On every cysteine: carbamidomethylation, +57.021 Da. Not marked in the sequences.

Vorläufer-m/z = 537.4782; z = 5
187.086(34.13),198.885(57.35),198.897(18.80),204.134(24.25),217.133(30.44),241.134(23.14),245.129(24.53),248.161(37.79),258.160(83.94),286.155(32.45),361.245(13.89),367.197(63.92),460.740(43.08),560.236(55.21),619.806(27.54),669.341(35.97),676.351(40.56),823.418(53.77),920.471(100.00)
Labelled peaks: 217.133 = int(PF-28) | 245.129 = int(PF) | 248.161 = y2 | 258.160 = a2 | 286.155 = b2 | 361.245 = y3 | 460.740 = y8^2 | 560.236 = int(PFEAD) | 676.351 = y6 | 823.418 = y7 | 920.471 = y8
Putative IDs:
  VWVNGIHVVEHEGGHLPFEADITK [0.90]
PTMs: none | Theoretical neutral mass: 2682.3554 Da | Explained intensity: 64% | Backbone bonds with an ion: 6 of 23 | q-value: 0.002 | Protein: Beta-glucuronidase (Gusb, P06760) | Species: Rattus norvegicus | Neutral mass: 2682.355 Da | Specificity: one end was not made by the enzyme | Order not fixed by the main ion series: V1-W2, V3-L16, E19-D21, T23-K24

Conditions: The sample was obtained from Rattus norvegicus. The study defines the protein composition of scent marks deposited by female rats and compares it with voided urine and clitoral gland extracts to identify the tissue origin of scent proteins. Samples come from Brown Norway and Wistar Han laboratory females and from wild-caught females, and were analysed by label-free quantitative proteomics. Proteins were proteolysed with trypsin.